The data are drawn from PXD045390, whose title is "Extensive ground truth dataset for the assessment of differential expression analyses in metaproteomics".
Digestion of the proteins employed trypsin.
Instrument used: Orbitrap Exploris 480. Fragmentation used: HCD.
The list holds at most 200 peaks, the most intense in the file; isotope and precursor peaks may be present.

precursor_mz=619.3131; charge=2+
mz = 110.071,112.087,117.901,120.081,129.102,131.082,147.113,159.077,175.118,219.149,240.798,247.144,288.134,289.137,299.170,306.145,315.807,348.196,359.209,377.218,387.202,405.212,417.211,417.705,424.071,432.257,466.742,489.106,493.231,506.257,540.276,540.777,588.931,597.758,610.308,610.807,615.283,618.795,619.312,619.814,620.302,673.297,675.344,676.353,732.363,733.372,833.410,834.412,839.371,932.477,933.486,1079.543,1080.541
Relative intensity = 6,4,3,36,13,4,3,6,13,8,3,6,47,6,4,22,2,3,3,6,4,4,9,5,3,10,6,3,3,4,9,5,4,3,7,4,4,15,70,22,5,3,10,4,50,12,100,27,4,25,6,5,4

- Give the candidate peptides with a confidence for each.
  GTFVTGGADKER (confidence 0.99)

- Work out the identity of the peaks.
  {"175.12": "y(1)", "432.26": "y(3)", "675.34": "y(6)", "732.36": "y(7)", "833.41": "y(8)", "417.21": "y(8)++", "932.48": "y(9)", "466.74": "y(9)++", "1079.54": "y(10)", "540.28": "y(10)++", "159.08": "b(2)", "306.15": "b(3)", "405.21": "b(4)", "506.26": "b(5)", "288.13": "b(3)-H2O", "387.20": "b(4)-H2O", "131.08": "a(2)", "377.22": "a(4)", "610.31": "precursor-H2O++", "619.31": "precursor++", "219.15": "int FV-CO", "247.14": "int FV", "112.09": "imm(R-NH3)", "120.08": "imm(F)", "289.14": "b(3)-H2O 13C", "540.78": "y(10)++ 13C", "610.81": "precursor-H2O++ 13C", "619.81": "precursor++ 13C", "676.35": "y(6) 13C", "733.37": "y(7) 13C", "834.41": "y(8) 13C", "933.49": "y(9) 13C", "1080.54": "y(10) 13C"}

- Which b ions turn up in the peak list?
  b2, b3, b4 and b5.